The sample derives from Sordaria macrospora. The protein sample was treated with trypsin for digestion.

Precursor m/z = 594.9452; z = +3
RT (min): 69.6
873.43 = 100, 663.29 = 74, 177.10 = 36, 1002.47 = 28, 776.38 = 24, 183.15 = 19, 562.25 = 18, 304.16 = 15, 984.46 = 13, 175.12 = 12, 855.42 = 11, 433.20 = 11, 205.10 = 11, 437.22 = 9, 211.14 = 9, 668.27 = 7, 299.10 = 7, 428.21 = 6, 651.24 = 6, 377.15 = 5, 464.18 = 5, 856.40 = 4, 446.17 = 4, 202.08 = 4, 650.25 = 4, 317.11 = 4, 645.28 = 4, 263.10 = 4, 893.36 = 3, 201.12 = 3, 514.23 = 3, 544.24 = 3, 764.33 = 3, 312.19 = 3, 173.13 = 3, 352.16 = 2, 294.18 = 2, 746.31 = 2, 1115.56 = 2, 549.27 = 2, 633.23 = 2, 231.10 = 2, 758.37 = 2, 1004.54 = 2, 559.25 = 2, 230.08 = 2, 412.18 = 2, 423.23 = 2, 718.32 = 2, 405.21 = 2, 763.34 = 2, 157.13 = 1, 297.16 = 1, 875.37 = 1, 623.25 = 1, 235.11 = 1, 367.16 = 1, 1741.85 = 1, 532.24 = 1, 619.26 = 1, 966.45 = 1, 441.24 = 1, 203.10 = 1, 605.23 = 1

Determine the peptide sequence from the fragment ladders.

For the precursor at m/z 594.9452 in charge state 3+, the neutral mass is 1781.814 Da.

y series from the C-terminal end, starting value H2O + H+ (19.018):
y1 175.12: +156.10 = R
y2 304.16: +129.04 = E
y3 433.20: +129.04 = E
y4 562.25: +129.05 = E
y5 663.29: +101.04 = T
y6 776.38: +113.09 = L/I
y7 873.43: +97.05 = P
y8 1002.47: +129.04 = E
y9 1115.56: +113.09 = L/I
Beyond the last y ion, up to the whole peptide (MH+): 667.26 = a stretch of undetermined residues

b series, N-terminal end first, starting from the mass of a proton (1.007):
b2 205.10: +204.09 = a gap, perhaps F + G
b3 352.16: +147.06 = F
b? 668.27: +316.11 = a stretch of undetermined residues

Partial sequence: {204.09}F{316.11}LEPLTEEER. Leu and Ile weigh the same, so both are written L.

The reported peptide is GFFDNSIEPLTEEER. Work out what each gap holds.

204.09 = GF (calculated 204.090)
316.11 = DNS (calculated 316.102)
The peptide's calculated mass is 1781.811 Da.

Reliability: confident, 99%
What each peak is: 175.12 = y1 | 304.16 = y2 | 433.20 = y3 | 562.25 = y4 | 663.29 = y5 | 776.38 = y6 | 873.43 = y7 | 437.22 = y7++ | 1002.47 = y8 | 1115.56 = y9 | 205.10 = b2 | 352.16 = b3 | 668.27 = b6 | 544.24 = y4-H2O | 645.28 = y5-H2O | 758.37 = y6-H2O | 855.42 = y7-H2O | 856.40 = y7-NH3 | 428.21 = y7-H2O++ | 984.46 = y8-H2O | 549.27 = y9-H2O++ | 650.25 = b6-H2O | 651.24 = b6-NH3 | 763.34 = b7-H2O | 764.33 = b7-NH3 | 893.36 = b8-NH3 | 177.10 = a2 | 173.13 = int SI-CO | 183.15 = int PL-CO | 201.12 = int SI | 202.08 = int NS | 203.10 = int TE-CO | 211.14 = int PL | 230.08 = int DN | 231.10 = int TE | 235.11 = int FD-CO | 263.10 = int FD | 294.18 = int PLT-H2O | 299.10 = int DNS-H2O | 312.19 = int PLT | 317.11 = int DNS | 377.15 = int FDN | 441.24 = int EPLT | 464.18 = int FDNS